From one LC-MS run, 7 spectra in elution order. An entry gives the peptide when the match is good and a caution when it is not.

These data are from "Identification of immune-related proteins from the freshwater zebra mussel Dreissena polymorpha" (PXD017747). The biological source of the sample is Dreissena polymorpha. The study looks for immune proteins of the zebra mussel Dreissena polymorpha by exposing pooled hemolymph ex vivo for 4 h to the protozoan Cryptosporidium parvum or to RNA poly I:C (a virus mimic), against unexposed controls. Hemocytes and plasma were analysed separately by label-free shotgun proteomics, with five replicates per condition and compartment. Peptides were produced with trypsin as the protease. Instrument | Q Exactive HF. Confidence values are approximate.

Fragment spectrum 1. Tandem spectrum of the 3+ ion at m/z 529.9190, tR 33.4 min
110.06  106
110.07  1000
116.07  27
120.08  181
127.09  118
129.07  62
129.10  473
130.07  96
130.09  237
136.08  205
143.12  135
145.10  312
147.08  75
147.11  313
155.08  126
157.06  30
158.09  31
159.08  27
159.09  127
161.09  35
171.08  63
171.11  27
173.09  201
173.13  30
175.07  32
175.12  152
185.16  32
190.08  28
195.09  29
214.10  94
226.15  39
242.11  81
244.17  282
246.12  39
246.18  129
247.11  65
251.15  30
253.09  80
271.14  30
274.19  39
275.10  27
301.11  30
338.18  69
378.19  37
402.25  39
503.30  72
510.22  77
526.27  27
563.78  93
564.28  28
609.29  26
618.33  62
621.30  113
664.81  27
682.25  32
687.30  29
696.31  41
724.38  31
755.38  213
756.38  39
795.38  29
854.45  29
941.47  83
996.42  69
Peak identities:
110.07	immonium H
129.10	y1-H2O+
130.09	y1-NH3+
145.10	a2+
147.08	int. SS-CO
147.11	y1+
155.08	b2-H2O+
157.06	int. SS-H2O
159.09	immonium W
173.09	b2+
175.07	int. SS
242.11	b3-H2O+
246.18	y2+
253.09	int. HD
301.11	int. N(deam)GQ
378.19	y6++
503.30	y4+
526.27	y9-H2O++
563.78	y10++
618.33	y5+
621.30	y11++
664.81	y12++
755.38	y6+
854.45	y7+
Suggested sequence: ATSSN(deam)GQSVHDAWVK
Est. probability: 0.95
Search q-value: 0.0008
Protein match: Fibrinogen C-terminal domain-containing protein (DPMN_051349, A0A9D4CHP6)

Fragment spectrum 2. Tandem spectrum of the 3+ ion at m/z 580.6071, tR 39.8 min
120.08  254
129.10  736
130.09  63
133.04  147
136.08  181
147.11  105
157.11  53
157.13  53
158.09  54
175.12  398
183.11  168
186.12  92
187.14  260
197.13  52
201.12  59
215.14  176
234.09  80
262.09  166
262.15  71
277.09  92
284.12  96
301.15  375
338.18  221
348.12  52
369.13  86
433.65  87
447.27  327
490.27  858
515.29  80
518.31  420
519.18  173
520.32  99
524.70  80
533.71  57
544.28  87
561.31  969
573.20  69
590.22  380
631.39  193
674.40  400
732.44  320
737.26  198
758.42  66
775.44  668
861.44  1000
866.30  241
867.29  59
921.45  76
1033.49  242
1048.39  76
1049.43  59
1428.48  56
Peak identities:
133.04	a1+
157.11	y1-H2O+
158.09	y1-NH3+
175.12	y1+
183.11	int. VT-H2O
187.14	int. TL-CO
197.13	int. TL-H2O
201.12	int. VT
215.14	int. TL
234.09	a2+
262.09	b2+
262.15	y2+
277.09	int. M(ox)E
348.12	int. AM(ox)E
490.27	y4+
519.18	b4+
544.28	y5-NH3+
561.31	y5+
573.20	b5-NH3+
590.22	b5+
674.40	y6+
737.26	b6+
758.42	y7-NH3+
775.44	y7+
866.30	b7+
Suggested sequence: C(cam)TEQAM(ox)EVTLAGK(carb)SR
Est. probability: 0.90
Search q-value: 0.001
Protein match: Uncharacterized protein (DPMN_145644, A0A9D4J1D9)

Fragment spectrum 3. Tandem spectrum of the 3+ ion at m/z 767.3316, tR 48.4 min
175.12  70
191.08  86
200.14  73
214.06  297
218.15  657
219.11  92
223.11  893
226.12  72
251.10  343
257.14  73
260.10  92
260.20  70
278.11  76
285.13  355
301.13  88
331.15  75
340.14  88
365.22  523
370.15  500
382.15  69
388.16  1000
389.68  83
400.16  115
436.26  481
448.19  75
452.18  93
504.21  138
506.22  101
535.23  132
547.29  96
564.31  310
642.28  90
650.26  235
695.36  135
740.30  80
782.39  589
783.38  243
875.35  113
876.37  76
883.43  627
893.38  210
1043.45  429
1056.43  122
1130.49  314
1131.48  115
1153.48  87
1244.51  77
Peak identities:
200.14	y2-H2O+
218.15	y2+
219.11	int. AF
223.11	a2+
251.10	b2+
260.10	int. VC(cam)
278.11	int. NY
301.13	int. YH
365.22	y3+
370.15	b3-H2O+
388.16	b3+
436.26	y4+
547.29	y5-NH3+
564.31	y5+
Suggested sequence: SYHYENYADVC(cam)VSM(ox)QAFAK with an M+1 precursor
Est. probability: 0.75
Not ruled out: SYH(ox)YENYADVC(cam)VSMQAFAK with an M+1 precursor 0.10
Protein match: C1q domain-containing protein (DPMN_192666, A0A9D3Y545)

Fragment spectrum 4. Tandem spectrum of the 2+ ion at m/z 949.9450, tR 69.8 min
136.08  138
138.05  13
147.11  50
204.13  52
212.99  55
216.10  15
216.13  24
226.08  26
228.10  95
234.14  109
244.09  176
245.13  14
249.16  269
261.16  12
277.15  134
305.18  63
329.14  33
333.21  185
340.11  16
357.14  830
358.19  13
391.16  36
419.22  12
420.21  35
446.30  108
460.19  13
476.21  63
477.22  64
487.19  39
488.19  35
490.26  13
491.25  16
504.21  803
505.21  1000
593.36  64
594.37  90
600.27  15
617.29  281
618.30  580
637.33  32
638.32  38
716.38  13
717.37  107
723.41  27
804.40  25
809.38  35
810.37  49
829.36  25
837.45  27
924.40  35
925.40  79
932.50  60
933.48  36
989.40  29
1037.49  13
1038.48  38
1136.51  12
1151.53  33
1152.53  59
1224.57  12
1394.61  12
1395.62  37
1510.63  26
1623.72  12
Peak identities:
136.08	immonium Y
147.11	y1+
204.13	y2+
249.16	a2+
277.15	b2+
305.18	y3+
420.21	y4+
491.25	y5+
638.32	y6+
810.37	y8+
925.40	y9+
1038.48	y10+
1152.53	y11+
1394.61	y13+
Suggested sequence: YILDNQNLDGDFAN(deam)TGK
Est. probability: 0.95
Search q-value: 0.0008
Protein match: Uncharacterized protein (DPMN_108715, A0A9D4K9F4)

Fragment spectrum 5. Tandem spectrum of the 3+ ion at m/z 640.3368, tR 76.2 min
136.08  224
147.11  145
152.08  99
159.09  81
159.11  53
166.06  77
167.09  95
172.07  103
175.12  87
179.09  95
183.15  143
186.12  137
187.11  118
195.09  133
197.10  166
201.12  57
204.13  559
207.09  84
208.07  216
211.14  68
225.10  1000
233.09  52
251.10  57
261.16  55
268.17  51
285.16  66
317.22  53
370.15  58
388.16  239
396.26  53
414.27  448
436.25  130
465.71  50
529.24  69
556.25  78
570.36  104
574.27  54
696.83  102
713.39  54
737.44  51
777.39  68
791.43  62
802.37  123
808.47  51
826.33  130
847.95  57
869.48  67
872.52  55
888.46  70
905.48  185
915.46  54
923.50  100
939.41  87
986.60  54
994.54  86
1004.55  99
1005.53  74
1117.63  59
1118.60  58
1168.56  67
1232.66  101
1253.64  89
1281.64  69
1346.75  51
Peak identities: no assignments
Suggested sequence: not identified

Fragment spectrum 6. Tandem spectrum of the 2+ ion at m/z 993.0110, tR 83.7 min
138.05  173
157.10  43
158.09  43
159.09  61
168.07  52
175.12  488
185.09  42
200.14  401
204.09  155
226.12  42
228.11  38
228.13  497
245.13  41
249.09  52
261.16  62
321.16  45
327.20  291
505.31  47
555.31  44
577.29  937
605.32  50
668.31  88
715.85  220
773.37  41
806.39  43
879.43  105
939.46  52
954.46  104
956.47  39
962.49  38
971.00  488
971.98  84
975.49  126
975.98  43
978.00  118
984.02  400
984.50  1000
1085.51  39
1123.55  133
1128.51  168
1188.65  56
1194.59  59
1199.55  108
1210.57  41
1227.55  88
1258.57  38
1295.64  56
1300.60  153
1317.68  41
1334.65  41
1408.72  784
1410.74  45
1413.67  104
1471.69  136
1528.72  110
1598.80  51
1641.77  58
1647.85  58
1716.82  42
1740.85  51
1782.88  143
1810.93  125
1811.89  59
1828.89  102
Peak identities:
157.10	int. PS-CO
158.09	y1-NH3+
159.09	immonium W
175.12	y1+
185.09	int. PS
200.14	a2+
228.13	b2+
321.16	y2-NH3+
327.20	b3+
577.29	b5+
668.31	y5+
773.37	y14++
879.43	y16++
939.46	y8+
984.02	p-H2O++
984.50	p-NH3++
1123.55	y10+
1194.59	y11+
1295.64	y12+
1408.72	y13+
1528.72	y14-NH3+
1641.77	y15-NH3+
1647.85	b16+
1740.85	y16-NH3+
Suggested sequence: NIVLDLTAPSGITWGSYR and a sodium ion in place of a proton (+21.982 Da), position not fixed by the fragments
Est. probability: 0.90
Protein match: Uncharacterized protein (DPMN_108715, A0A9D4K9F4)

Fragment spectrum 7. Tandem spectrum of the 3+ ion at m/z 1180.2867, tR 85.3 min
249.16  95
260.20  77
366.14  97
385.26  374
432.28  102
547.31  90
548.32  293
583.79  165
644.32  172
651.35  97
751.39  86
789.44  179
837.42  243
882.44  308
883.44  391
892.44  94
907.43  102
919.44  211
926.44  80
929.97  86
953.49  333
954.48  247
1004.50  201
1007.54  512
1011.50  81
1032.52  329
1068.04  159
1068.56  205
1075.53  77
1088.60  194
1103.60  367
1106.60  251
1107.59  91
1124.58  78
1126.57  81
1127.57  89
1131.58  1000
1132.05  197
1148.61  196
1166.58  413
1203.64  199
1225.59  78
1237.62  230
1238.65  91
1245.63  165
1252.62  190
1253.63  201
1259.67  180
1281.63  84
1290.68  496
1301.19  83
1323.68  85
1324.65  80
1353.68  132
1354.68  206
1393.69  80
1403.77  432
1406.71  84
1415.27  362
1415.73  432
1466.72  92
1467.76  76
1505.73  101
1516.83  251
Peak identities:
260.20	y2+
432.28	y4+
547.31	y5+
644.32	b5+
751.39	b13++
789.44	y7+
919.44	b8+
929.97	b16++
953.49	y17-NH3++
1011.50	b17++
1032.52	b9+
1068.04	b18++
1088.60	y10+
1124.58	b19++
1131.58	b10+
1203.64	y11+
1259.67	b11+
1290.68	y12+
1301.19	y23-H2O++
1403.77	y13+
1516.83	y14+
Suggested sequence: RINEMTSSLVKLENENYLISDSLVELDTALK with an M+1 precursor
Est. probability: 0.99
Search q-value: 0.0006